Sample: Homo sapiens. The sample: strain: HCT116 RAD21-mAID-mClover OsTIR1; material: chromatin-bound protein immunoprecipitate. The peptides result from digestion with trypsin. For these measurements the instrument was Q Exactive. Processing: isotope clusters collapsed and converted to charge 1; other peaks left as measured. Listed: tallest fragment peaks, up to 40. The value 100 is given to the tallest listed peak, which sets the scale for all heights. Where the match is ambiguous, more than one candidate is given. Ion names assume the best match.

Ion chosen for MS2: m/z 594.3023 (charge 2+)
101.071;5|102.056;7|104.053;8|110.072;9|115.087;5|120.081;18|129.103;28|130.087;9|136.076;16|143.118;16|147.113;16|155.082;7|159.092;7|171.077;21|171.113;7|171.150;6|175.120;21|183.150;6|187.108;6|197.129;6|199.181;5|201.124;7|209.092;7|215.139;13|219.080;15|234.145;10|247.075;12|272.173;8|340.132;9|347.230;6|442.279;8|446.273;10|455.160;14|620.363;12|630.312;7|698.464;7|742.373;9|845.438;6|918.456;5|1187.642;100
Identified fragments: 129.103 [y1-H2O] | 147.113 [y1] | 455.160 [b4] | 620.363 [y6] | 234.145 [y2] | 130.087 [y1-NH3] | 340.132 [b3] | 104.053 [Imm-M] | 209.092 [b2] | 347.230 [y3] | 101.071 [Imm-Q]
Sequence: (-17.03)-QPMDLSSVISK (99%)
Formula: C51H86N12O18S | Calculated mass: 1186.5904 Da | Bond coverage: 7 of 10 | Taxon: Homo sapiens | Neutral mass: 1186.590 Da | Order not fixed by the main ion series: Q1-P2, S6-V8